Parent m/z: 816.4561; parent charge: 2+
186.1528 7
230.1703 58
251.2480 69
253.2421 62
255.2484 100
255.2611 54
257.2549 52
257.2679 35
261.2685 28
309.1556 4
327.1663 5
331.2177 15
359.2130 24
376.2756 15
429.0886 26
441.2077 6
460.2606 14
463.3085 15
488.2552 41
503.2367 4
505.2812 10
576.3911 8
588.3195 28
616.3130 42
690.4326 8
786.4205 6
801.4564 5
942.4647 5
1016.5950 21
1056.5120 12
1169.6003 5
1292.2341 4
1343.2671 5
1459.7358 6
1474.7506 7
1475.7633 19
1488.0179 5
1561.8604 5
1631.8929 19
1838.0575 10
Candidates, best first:
* [TMT6plex]-EEQPTQNLSK[TMT6plex] [firm, 99%]
Modified residues: a TMT 6/10/11-plex tag on the N-terminus and a TMT 6/10/11-plex tag on K10 | Calculated mass: 1630.8932 Da | Precursor mass error: +2.7 ppm | Intensity explained: 40% | Bonds covered: 7 of 9 | Source protein: Proteasome activator subunit 4a (A0A3Q2CMG1) | Residues: 1276-1285 | Precursor neutral mass: 1630.898 Da | Residues whose order the peaks leave open: P4-Q6
Labelled peaks: 230.1703 tag ion, 616.3130 b3, 488.2552 b2, 588.3195 a3, 359.2130 b1, 1016.5950 y7, 1631.8929 precursor, 376.2756 y1, 331.2177 a1, 463.3085 y2, 460.2606 a2, 1056.5120 b7, 576.3911 y3, 690.4326 y4, 441.2077 internal PTQN, 1169.6003 b8, 327.1663 internal QPT, 942.4647 b6, 309.1556 internal QPT-H2O

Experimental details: Sample organism: Cyprinodon variegatus. Conditions of this sample: run type: fraction series; material: liver; sex: male; TMT mix: 5 ethinyl estradiol 100 ng/L pools and 5 solvent control (DMSO) pools; time: 7 days exposure. Protein cleavage by trypsin. For these measurements the instrument was LTQ Orbitrap Elite.